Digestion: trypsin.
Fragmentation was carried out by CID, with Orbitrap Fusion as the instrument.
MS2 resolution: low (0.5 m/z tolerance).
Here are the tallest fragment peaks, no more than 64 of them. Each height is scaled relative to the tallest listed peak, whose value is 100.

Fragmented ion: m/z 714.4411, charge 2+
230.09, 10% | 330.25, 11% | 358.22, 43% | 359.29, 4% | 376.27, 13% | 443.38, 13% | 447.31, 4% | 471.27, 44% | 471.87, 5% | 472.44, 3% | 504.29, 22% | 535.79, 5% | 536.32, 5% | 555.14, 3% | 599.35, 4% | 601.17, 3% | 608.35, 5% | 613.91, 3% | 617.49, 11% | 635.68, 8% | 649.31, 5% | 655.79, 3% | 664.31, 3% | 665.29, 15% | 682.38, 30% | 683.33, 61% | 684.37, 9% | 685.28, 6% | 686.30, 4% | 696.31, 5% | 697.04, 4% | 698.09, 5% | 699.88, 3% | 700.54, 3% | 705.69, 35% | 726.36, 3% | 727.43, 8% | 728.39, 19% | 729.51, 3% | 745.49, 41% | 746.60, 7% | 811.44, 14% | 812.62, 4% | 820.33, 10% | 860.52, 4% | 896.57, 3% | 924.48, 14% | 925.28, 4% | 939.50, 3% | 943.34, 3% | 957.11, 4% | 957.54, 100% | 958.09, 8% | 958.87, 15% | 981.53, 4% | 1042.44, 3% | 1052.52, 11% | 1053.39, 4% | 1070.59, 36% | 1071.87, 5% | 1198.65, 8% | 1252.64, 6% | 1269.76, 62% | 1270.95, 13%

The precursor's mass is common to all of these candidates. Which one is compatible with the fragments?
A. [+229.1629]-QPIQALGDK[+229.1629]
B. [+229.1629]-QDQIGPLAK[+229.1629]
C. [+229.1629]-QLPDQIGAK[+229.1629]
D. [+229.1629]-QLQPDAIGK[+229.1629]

C, that is, [+229.1629]-QLPDQIGAK[+229.1629].

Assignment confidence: 99%
Fragment matches: 376.27 [y(1)], 447.31 [y(2)], 504.29 [y(3)], 617.49 [y(4)], 745.49 [y(5)], 860.52 [y(6)], 957.54 [y(7)], 1070.59 [y(8)], 535.79 [y(8)++], 358.22 [b(1)], 471.27 [b(2)], 683.33 [b(4)], 811.44 [b(5)], 924.48 [b(6)], 981.53 [b(7)], 1052.52 [b(8)], 599.35 [y(4)-H2O], 727.43 [y(5)-H2O], 728.39 [y(5)-NH3], 939.50 [y(7)-H2O], 665.29 [b(4)-H2O], 330.25 [a(1)], 443.38 [a(2)], 896.57 [a(6)], 705.69 [precursor-H2O++], 684.37 [b(4) 13C], 729.51 [y(5)-NH3 13C], 746.60 [y(5) 13C], 812.62 [b(5) 13C], 1053.39 [b(8) 13C]